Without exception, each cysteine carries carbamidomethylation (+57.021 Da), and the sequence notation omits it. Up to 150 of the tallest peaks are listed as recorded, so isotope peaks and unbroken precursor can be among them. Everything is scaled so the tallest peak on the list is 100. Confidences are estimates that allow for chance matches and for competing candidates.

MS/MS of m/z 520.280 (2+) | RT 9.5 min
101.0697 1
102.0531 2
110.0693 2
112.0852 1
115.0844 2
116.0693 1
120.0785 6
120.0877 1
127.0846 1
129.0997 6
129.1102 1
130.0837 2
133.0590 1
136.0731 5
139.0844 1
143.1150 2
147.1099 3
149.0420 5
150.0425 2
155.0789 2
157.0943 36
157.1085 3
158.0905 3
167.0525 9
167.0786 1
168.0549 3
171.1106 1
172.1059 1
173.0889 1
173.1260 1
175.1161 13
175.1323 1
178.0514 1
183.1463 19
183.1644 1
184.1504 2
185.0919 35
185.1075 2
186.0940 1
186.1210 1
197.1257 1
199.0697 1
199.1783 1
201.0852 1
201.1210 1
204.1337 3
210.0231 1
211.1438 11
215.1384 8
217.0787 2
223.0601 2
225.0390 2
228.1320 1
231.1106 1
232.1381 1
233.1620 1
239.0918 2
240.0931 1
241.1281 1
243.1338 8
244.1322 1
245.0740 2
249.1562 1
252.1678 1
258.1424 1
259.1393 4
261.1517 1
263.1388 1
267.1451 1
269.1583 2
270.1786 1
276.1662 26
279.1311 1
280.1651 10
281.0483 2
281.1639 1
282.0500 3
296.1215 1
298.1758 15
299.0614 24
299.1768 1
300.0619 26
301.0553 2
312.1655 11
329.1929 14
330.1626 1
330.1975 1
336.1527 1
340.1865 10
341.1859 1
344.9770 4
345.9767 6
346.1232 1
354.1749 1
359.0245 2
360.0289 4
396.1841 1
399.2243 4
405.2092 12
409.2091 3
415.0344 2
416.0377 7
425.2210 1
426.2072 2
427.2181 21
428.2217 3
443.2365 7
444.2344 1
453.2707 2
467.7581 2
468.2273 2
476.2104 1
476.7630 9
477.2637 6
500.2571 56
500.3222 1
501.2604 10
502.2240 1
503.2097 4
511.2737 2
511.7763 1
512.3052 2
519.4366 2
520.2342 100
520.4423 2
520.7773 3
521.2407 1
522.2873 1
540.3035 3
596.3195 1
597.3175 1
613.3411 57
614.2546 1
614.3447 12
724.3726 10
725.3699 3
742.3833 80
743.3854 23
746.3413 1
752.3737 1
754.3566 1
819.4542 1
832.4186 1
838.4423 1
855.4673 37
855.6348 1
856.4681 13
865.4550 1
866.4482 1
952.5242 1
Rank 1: SPIELGNPGR, 0.99
PTMs: none
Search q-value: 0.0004
Source protein: 2-oxoglutarate dehydrogenase, mitochondrial (ogdh, Q54JE4)
Species: Dictyostelium discoideum
Residues the ladder does not order: none
Assignments: immonium R-NH3 = 112.0852; a2+ = 157.0943; y1-H2O+ = 157.1085; y1-NH3+ = 158.0905; b2-H2O+ = 167.0786; y1+ = 175.1161; b2+ = 185.0919; b2+ 13C = 186.0940; internal PI = 211.1438; internal IE-CO = 215.1384; y2+ = 232.1381; internal IE = 243.1338; a3+ = 270.1786; b3-H2O+ = 280.1651; b3+ = 298.1758; b3+ 13C = 299.1768; y3-NH3+ = 312.1655; y3+ = 329.1929; y3+ 13C = 330.1975; internal PIE = 340.1865; a4+ = 399.2243; b4-H2O+ = 409.2091; y4-NH3+ = 426.2072; b4+ = 427.2181; b4+ 13C = 428.2217; y4+ = 443.2365; internal PIEL = 453.2707; y9-H2O++ = 467.7581; y9++ = 476.7630; y9++ 13C = 477.2637; y5+ = 500.2571; y5+ 13C = 501.2604; prec-H2O++ = 511.2737; prec-H2O++ 13C = 511.7763; a5+ = 512.3052; b5-H2O+ = 522.2873; b5+ = 540.3035; y6-NH3+ = 596.3195; y6+ = 613.3411; y6+ 13C = 614.3447; y7-H2O+ = 724.3726; y7-H2O+ 13C = 725.3699; y7+ = 742.3833; y7+ 13C = 743.3854; y8-NH3+ = 838.4423; y8+ = 855.4673; y8+ 13C = 856.4681; y9+ = 952.5242

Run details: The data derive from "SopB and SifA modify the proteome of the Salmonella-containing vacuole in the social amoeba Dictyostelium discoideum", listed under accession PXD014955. The study's record names Dictyostelium discoideum and Salmonella enterica subsp. enterica serovar Typhimurium str. 14028S. Sample details: fraction: gel slice 3. Peptides were generated by digestion with trypsin. Recorded with HCD fragmentation (instrument: Q Exactive).